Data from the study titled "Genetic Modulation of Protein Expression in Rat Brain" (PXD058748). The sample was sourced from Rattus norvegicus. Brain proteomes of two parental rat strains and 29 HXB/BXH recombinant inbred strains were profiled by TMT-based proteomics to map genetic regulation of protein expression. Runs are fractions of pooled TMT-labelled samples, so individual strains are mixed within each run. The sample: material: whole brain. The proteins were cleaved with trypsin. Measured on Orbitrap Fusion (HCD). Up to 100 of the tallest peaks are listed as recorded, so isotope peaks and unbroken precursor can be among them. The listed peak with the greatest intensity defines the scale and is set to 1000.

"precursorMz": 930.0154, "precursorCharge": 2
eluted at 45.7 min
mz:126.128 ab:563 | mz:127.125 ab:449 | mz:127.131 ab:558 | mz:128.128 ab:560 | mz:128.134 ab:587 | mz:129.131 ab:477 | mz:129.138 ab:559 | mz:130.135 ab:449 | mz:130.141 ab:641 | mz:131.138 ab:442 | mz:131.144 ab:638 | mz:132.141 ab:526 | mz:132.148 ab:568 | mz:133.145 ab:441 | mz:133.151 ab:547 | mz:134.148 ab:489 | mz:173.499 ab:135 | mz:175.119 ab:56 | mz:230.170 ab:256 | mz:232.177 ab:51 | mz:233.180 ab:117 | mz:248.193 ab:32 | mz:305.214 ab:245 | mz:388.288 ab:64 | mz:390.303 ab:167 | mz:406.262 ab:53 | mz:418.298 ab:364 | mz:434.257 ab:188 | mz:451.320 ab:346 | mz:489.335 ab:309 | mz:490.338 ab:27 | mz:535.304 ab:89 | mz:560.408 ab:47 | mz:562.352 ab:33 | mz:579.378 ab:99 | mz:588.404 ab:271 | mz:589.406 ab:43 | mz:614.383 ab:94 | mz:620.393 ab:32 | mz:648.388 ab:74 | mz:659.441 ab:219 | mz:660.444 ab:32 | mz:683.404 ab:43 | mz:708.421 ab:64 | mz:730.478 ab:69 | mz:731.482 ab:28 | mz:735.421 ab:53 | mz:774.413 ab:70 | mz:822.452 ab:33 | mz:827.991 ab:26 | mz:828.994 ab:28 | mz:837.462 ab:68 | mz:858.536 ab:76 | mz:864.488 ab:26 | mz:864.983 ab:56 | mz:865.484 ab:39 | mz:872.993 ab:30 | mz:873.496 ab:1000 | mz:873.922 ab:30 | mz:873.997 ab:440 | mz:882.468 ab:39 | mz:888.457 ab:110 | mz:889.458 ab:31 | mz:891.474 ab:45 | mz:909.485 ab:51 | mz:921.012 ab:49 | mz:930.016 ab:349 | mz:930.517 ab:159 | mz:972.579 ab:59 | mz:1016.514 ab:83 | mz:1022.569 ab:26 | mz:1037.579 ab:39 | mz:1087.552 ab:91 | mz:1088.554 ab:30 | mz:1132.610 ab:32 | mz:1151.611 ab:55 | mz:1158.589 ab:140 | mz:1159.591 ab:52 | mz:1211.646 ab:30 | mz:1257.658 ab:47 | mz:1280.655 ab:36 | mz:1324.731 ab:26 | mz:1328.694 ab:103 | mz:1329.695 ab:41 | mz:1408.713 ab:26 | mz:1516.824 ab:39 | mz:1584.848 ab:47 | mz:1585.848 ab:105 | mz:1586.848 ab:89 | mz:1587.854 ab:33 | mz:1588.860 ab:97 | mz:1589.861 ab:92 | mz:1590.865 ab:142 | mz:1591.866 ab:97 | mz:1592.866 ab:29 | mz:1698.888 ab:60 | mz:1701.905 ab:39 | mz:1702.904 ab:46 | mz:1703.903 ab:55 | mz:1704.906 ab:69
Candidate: [TMTpro]-ETLSSSLEEQK[TMTpro] - secure, 99%
Modified residues: a TMTpro tag on the N-terminus and a TMTpro tag on K11 | Calculated monoisotopic mass: 1858.0181 Da | Precursor mass error: -1.0 ppm | Explained intensity: 64% | Bond coverage: 10 of 10 | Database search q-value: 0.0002 | Measured neutral mass: 1858.016 Da | Residues the ladder does not order: none
Marked peaks:
451.32 y1 +K[TMTpro]
579.38 y2 +Q
708.42 y3 +E
837.46 y4 +E
1037.58 y6 +SL
1211.65 y8 +SS
1324.73 y9 +L
434.26 b1 +[TMTpro]-E
535.30 b2 +T
648.39 b3 +L
735.42 b4 +S
822.45 b5 +S
909.49 b6 +S
1022.57 b7 +L
1151.61 b8 +E
1280.66 b9 +E
1408.71 b10 +Q
562.35 y2-NH3
891.47 b6-H2O
406.26 a1
620.39 a3
921.01 precursor-H2O^2
930.02 precursor^2
305.21 whole tag
126.13 tag reporter
127.13 tag reporter
127.13 tag reporter
128.13 tag reporter
128.13 tag reporter
129.13 tag reporter
129.14 tag reporter
130.14 tag reporter
130.14 tag reporter
131.14 tag reporter
131.14 tag reporter
132.14 tag reporter
132.15 tag reporter
133.15 tag reporter
133.15 tag reporter
134.15 tag reporter
930.52 precursor^2 iso1